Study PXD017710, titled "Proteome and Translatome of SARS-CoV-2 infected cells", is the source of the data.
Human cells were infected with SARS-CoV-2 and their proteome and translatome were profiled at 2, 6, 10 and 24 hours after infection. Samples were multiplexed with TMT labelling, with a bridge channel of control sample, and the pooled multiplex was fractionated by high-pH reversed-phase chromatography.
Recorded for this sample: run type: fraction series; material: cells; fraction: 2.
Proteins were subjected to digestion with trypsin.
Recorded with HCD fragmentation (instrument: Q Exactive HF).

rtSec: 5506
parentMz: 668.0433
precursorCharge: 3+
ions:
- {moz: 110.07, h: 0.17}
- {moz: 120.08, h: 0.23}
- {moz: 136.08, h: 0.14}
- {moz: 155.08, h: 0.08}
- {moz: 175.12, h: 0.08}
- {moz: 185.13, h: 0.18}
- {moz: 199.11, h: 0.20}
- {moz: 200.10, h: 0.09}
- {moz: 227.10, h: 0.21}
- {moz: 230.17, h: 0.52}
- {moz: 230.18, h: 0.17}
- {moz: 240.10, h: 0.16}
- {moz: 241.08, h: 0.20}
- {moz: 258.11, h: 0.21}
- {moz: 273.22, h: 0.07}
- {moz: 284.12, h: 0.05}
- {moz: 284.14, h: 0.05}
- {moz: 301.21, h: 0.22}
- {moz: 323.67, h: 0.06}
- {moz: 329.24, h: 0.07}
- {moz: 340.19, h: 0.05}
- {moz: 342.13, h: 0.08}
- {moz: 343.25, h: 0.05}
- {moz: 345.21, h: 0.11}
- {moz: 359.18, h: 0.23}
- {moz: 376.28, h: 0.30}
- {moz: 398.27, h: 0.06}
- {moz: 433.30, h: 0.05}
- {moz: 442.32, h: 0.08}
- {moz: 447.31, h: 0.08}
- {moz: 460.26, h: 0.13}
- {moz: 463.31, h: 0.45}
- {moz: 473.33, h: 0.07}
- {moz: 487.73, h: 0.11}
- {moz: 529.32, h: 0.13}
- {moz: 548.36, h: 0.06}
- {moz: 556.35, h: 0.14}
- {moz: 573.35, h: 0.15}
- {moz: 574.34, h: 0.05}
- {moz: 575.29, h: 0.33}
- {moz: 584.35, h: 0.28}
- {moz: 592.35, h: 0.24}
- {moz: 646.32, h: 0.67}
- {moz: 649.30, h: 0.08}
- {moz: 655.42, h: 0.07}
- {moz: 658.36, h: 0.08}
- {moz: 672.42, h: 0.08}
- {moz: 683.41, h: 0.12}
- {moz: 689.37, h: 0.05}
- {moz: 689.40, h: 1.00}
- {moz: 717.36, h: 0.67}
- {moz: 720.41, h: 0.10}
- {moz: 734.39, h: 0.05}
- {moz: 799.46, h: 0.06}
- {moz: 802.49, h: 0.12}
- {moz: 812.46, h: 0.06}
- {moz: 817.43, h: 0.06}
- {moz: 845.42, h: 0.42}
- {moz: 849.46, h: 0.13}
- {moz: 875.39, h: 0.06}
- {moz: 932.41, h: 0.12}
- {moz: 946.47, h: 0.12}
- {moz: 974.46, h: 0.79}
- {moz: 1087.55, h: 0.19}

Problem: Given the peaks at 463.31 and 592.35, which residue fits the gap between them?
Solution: Gap: 129.04 | Match: glutamate (E) | Residue mass: 129.04

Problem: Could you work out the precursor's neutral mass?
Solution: 2001.108 Da, found by subtracting 1.00728 from the m/z and multiplying the difference by 3.

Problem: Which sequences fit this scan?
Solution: (+229.16)-TEDAAQELLLPESK(+229.16)
Match probability: 0.99

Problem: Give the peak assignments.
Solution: 199.11 -> int. PE-CO, 200.10 -> int. AQ, 227.10 -> int. PE, 230.17 -> whole tag, 240.10 -> int. QE-H2O, 258.11 -> int. QE, 340.19 -> int. LPE, 345.21 -> y4^2, 376.28 -> y1, 460.26 -> b2, 463.31 -> y2, 574.34 -> y3-H2O, 575.29 -> b3, 592.35 -> y3, 646.32 -> b4, 689.37 -> a5, 689.40 -> y4, 717.36 -> b5, 802.49 -> y5, 817.43 -> a6, 845.42 -> b6, 946.47 -> a7, 974.46 -> b7, 1087.55 -> b8